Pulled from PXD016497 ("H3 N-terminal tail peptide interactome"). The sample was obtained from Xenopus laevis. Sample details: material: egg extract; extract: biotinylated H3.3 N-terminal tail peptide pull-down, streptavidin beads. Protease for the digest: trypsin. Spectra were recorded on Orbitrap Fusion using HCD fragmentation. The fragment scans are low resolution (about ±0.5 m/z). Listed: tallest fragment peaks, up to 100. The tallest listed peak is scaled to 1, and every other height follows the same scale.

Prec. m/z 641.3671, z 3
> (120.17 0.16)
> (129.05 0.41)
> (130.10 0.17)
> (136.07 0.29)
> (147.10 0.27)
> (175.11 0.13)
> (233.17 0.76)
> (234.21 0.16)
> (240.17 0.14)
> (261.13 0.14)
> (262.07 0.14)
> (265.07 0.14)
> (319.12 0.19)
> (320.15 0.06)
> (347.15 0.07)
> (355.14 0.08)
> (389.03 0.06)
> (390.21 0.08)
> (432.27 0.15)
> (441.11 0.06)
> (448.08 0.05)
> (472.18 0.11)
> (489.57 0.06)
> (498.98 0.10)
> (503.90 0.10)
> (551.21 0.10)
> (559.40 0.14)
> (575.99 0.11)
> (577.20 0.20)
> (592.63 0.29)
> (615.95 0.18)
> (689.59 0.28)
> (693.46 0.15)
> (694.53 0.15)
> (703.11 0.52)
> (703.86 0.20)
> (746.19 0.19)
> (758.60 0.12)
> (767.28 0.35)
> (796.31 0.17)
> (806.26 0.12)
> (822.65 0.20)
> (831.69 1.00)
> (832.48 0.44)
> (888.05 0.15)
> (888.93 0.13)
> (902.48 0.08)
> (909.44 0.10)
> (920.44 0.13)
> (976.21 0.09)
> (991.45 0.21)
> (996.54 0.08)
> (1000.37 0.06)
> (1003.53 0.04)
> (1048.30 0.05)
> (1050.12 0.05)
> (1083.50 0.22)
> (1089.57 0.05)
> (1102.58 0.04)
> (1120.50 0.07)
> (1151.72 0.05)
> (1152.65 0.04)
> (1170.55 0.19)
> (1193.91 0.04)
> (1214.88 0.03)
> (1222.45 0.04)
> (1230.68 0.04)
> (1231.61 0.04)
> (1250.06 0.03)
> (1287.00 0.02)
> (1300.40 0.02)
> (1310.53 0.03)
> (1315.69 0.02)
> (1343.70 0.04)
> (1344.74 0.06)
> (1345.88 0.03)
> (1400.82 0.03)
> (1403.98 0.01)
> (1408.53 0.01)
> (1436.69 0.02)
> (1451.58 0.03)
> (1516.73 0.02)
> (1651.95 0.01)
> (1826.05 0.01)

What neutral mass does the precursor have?
The value is 1921.079 Da, the product of (m/z − 1.00728) and 3.

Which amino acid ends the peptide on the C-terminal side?
That is lysine (K).

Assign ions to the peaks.
120.17 is immonium F, 129.05 is y1-H2O+, 147.10 is y1+, 233.17 is a2+, 261.13 is b2+, 262.07 is y2+, 319.12 is y3+, 390.21 is b3+, 432.27 is y4+, 498.98 is y9-H2O++, 575.99 is b9++, 592.63 is y15+++ or b15+++, 689.59 is b11++, 703.11 is y12++, 746.19 is b12++, 767.28 is y13++, 831.69 is y14++, 888.05 is y15++, 996.54 is y9-H2O+, 1003.53 is b8-H2O+, 1151.72 is y10+, 1152.65 is y10+ M+1, 1231.61 is b10-H2O+

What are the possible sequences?
FIEKPRHIEVQILGDK (99%)

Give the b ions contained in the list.
b2, b3, b9, b11 and b12.